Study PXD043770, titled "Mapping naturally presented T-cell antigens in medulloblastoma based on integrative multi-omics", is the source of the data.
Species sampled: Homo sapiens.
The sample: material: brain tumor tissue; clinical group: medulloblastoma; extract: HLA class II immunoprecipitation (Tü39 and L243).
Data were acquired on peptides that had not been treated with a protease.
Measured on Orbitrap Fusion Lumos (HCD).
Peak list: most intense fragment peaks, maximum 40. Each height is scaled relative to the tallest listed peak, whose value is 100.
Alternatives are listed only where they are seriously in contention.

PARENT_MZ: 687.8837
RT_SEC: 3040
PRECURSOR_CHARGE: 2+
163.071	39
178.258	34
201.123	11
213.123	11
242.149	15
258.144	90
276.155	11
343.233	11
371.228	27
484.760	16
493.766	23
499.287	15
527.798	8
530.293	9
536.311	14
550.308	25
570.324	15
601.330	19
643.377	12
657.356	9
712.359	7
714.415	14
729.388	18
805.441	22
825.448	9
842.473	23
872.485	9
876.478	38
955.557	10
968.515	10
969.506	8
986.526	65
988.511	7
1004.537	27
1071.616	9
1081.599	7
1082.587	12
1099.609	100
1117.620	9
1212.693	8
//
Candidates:
#1 SGLLQASKSNLISG, probability 99%
Theoretical neutral mass: 1373.7514 Da
Mass error: +1.0 ppm
Explained intensity: 76%
Protein: Prenylcysteine oxidase 1 (PCYOX1, Q9UHG3)
Protein positions: 259-272
Taxon: Homo sapiens
Neutral mass: 1373.753 Da
Explained peaks: 163.071 = y2, 201.123 = int(IS), 242.149 = int(LQ), 258.144 = b3, 276.155 = y3, 343.233 = a4, 371.228 = b4, 484.760 = b10-18^2, 493.766 = b10^2, 499.287 = b5, 550.308 = b11^2, 570.324 = b6, 657.356 = b7, 805.441 = y8, 872.485 = b9, 876.478 = y9, 968.515 = b10-18, 969.506 = b10-17, 986.526 = b10, 1004.537 = y10, 1071.616 = a11, 1081.599 = b11-18, 1082.587 = b11-17, 1099.609 = b11, 1117.620 = y11, 1212.693 = b12